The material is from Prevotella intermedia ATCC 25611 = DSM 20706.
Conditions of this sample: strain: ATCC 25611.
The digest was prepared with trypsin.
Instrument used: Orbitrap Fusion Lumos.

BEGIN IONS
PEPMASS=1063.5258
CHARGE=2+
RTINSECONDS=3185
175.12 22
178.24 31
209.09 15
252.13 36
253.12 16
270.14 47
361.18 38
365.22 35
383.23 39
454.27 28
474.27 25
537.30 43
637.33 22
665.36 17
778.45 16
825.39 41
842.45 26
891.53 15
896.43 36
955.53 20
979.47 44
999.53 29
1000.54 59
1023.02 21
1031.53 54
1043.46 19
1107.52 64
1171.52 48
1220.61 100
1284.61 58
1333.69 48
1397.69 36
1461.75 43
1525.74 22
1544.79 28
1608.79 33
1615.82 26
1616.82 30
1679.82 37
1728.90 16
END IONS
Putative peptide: (ac)-DKLAMQIIQM(ox)AGMYLGER (confidence 0.30); else DK(ac)LAMQIIQM(ox)AGMYLGER (confidence 0.25)
Measured neutral mass: 2125.037 Da
Fragment assignments (first sequence): 175.12 y(1); 361.18 y(3); 474.27 y(4); 637.33 y(5); 825.39 y(7); 896.43 y(8); 1043.46 y(9); 1171.52 y(10); 1284.61 y(11); 1397.69 y(12); 1525.74 y(13); 842.45 b(7); 955.53 b(8); 979.47 y(9)-CH4SO; 1107.52 y(10)-CH4SO; 1220.61 y(11)-CH4SO; 1333.69 y(12)-CH4SO; 1461.75 y(13)-CH4SO; 1031.53 prec-CH4SO²⁺